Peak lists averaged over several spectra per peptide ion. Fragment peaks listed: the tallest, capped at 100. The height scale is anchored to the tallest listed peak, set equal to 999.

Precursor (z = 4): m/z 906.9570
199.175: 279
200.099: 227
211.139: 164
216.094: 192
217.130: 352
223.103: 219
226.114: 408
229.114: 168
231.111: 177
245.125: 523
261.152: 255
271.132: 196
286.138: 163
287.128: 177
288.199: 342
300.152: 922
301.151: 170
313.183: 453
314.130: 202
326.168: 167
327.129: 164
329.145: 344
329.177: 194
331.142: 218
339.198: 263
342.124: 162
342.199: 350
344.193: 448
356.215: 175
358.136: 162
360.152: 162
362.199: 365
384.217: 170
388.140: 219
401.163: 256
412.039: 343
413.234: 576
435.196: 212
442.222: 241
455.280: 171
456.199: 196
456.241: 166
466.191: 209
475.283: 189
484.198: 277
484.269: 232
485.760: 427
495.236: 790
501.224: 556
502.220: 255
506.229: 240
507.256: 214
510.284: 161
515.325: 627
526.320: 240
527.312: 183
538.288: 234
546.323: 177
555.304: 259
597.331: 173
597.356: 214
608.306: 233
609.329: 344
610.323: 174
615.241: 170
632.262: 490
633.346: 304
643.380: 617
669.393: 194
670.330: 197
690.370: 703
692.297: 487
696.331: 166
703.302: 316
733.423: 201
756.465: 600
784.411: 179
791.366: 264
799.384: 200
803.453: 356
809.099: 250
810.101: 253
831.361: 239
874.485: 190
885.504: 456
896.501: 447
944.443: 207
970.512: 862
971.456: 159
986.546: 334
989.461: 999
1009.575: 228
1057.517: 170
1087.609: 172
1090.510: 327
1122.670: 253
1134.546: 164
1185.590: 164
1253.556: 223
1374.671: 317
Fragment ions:
- 286.138: int(LGD)
- 288.199: y2
- 313.183: int(AQL)
- 329.177: int(SQL)
- 331.142: int(MAQ)
- 339.198: int(PQL)
- 360.152: a4
- 388.140: b4
- 401.163: int(LGDD)
- 442.222: int(QLAQ(+0.98))
- 484.198: b5-NH3
- 501.224: b5
- 502.220: b5 isotope
- 515.325: y4
- 615.241: b6-NH3
- 632.262: b6
- 643.380: y5
- 703.302: b7
- 756.465: y6
- 831.361: b8
- 885.504: y7
- 944.443: b9
- 986.546: y8
- 1057.517: b10
- 1087.609: y9
- 1185.590: b11
- 1374.671: y12
Best hit: GDSQLMAQLLQN(+0.98)DPQLAQ(+0.98)AILGDDTTELQNILR, outside chance, 25%; or GDSQLMAQLLQN(+0.98)DPQ(+0.98)LAQAILGDDTTELQNILR, outside chance, 25%; or GDSQLMAQLLQ(+0.98)N(+0.98)DPQLAQAILGDDTTELQNILR, outside chance, 20%; or GDSQLMAQLLQNDPQ(+0.98)LAQ(+0.98)AILGDDTTELQNILR, outside chance, 10%; or another sequence or form, outside chance, 20%

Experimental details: This one is from Zea mays. The spectra were recorded with CID fragmentation.